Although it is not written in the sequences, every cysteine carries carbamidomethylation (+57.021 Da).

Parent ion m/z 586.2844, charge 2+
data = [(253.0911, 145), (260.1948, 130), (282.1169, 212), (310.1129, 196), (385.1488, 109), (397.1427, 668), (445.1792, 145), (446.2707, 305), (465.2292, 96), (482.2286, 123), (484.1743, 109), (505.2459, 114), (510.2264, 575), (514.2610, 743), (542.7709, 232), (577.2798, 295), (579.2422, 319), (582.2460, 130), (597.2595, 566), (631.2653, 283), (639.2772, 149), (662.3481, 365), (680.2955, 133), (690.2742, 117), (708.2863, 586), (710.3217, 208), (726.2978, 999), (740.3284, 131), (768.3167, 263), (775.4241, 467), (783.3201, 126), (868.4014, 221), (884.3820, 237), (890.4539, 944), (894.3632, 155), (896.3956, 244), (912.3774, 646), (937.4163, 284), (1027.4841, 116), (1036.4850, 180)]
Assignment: SGHDLSEWLK
Chance of being right: 0.99
Other possibilities: none found
Monoisotopic mass: 1170.5669 Da | Precursor mass error: -10.8 ppm | Explained intensity: 74% | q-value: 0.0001 | Measured neutral mass: 1170.554 Da | Termini: one end was not made by the enzyme
Peak annotations: y2 at 260.1948, y3 at 446.2707, y5 at 662.3481, y6 at 775.4241, y7 at 890.4539, y8++ at 514.2610, y9++ at 542.7709, b3 at 282.1169, b4 at 397.1427, b5 at 510.2264, b6 at 597.2595, b7 at 726.2978, b8 at 912.3774, b6-H2O at 579.2422, b7-H2O at 708.2863, b8-H2O at 894.3632, a5 at 482.2286, a8 at 884.3820, precursor-H2O++ at 577.2798, internal HD at 253.0911, internal GHD at 310.1129

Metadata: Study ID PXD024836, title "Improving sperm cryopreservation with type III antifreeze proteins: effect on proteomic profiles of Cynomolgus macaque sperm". Experimental condition: organism: Macaca fascicularis; material: sperm. Proteins were subjected to digestion with trypsin. Which instrument? timsTOF Pro.